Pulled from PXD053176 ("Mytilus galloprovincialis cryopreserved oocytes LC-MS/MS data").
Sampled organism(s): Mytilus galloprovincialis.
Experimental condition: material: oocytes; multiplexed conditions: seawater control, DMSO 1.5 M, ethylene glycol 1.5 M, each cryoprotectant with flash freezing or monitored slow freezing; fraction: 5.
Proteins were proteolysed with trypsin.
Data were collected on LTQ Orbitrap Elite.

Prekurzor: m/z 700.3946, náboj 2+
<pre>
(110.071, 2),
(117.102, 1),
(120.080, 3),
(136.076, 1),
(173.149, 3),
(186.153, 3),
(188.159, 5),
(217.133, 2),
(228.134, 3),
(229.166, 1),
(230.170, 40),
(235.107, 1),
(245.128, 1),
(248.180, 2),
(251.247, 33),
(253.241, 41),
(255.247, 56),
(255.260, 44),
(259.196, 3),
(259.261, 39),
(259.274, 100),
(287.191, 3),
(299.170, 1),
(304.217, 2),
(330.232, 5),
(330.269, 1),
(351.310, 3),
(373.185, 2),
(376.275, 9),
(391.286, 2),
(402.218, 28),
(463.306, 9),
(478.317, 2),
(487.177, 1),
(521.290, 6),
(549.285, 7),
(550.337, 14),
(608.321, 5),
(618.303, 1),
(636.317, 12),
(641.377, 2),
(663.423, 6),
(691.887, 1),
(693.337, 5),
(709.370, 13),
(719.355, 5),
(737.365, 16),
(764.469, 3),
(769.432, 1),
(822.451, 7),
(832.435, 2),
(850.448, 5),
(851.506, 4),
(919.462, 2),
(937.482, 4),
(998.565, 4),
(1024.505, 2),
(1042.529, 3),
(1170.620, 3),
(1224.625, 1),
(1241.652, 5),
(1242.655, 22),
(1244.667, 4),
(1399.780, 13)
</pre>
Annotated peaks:
376.275,y1 +K[TMT6plex]
463.306,y2 +S
550.337,y3 +S
663.423,y4 +I
764.469,y5 +T
851.506,y6 +S
998.565,y7 +F
287.191,b1 +[TMT6plex]-G
402.218,b2 +D
549.285,b3 +F
636.317,b4 +S
737.365,b5 +T
850.448,b6 +I
937.482,b7 +S
1024.505,b8 +S
618.303,b4-H2O
719.355,b5-H2O
832.435,b6-H2O
919.462,b7-H2O
259.196,a1
521.290,a3
608.321,a4
709.370,a5
822.451,a6
691.887,precursor-NH3++
1399.780,precursor
120.080,F immonium
230.170,intact tag
Interpretation: [TMT6plex]-GDFSTISSK[TMT6plex] - 99%
Modifications: a TMT 6/10/11-plex tag on the N-terminus and a TMT 6/10/11-plex tag on K9
Molecular formula: C56[13C]8H104N12[15N]2O20
Calculated mass: 1398.7760 Da
Precursor error: -1.0 ppm
Observed mass: 1398.775 Da
Order taken from the database: none